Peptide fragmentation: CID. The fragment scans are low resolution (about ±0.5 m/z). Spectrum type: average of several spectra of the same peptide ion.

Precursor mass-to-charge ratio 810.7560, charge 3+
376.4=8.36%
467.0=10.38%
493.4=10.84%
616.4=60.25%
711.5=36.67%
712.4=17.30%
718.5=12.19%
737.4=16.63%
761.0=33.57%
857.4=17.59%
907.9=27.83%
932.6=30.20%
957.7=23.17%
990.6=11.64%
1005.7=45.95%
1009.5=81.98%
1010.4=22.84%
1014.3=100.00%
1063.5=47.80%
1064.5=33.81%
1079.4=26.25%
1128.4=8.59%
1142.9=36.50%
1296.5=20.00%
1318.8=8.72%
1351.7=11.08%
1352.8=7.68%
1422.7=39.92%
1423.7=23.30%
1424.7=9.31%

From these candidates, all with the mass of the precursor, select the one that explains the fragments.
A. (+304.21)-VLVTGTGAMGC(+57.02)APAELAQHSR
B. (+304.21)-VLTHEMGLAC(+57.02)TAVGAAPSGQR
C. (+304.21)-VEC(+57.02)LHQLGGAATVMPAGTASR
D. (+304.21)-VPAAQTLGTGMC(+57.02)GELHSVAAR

Choice A ((+304.21)-VLVTGTGAMGC(+57.02)APAELAQHSR).

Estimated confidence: high, 99%
Peak annotations:
ion	m/z
b7++	467.0
b3+	616.4
y6+ or b12++	711.5
y17++ or b6-H2O+	857.4
y18++ or b16-H2O++	907.9
b7+	932.6
y19++	957.7
y20++	1014.3
y10+	1079.4
b20++	1128.4
y12+	1296.5
b11+	1351.7
b11+ 13C	1352.8
b12+	1422.7
b12+ 13C	1423.7